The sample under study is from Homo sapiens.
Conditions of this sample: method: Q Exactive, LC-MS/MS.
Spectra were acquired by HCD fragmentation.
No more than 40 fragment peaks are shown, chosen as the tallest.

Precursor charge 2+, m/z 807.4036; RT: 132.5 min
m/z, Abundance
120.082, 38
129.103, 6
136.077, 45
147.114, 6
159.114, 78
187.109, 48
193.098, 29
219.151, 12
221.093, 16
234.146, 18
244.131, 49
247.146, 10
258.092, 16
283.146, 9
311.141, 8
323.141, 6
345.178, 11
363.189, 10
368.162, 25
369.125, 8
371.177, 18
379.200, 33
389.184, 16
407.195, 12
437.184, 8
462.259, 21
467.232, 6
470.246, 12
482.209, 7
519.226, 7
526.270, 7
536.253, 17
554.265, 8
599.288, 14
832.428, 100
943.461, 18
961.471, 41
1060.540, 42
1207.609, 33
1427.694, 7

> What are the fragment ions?
147.11 -> y1+ +K; 234.15 -> y2+ +S; 363.19 -> y3+ +E; 462.26 -> y4+ +V; 832.43 -> y7+ +PC[Carbamidomethyl]I; 961.47 -> y8+ +E; 1060.54 -> y9+ +V; 1207.61 -> y10+ +F; 1427.69 -> y12+ +GY; 187.11 -> b2+ +SV; 244.13 -> b3+ +G; 407.20 -> b4+ +Y; 554.27 -> b5+ +F; 129.10 -> y1-H2O+; 345.18 -> y3-H2O+; 943.46 -> y8-H2O+; 389.18 -> b4-H2O+; 536.25 -> b5-H2O+; 159.11 -> a2+; 379.20 -> a4+; 526.27 -> a5+; 193.10 -> internal GY-CO; 219.15 -> internal FV-CO; 221.09 -> internal GY; 247.15 -> internal FV; 258.09 -> internal PC[Carbamidomethyl]; 283.15 -> internal YF-CO; 311.14 -> internal YF; 368.16 -> internal GYF; 371.18 -> internal PC[Carbamidomethyl]I; 467.23 -> internal VGYF; 470.25 -> internal PC[Carbamidomethyl]IV; 599.29 -> internal PC[Carbamidomethyl]IVE; 120.08 -> F immonium; 136.08 -> Y immonium

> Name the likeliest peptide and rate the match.
SVGYFVEPC[Carbamidomethyl]IVESK, probability 0.99

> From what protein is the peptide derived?
Delta-1-pyrroline-5-carboxylate dehydrogenase, mitochondrial (ALDH4A1, P30038), residues 424 to 437.

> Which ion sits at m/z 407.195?
Ion: b4+. m/z: 407.195. Corresponds to the first 4 residues (SVGY), charge 1+.

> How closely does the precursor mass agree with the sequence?
The mass error is +7.4 ppm, as the calculated m/z is 807.3976.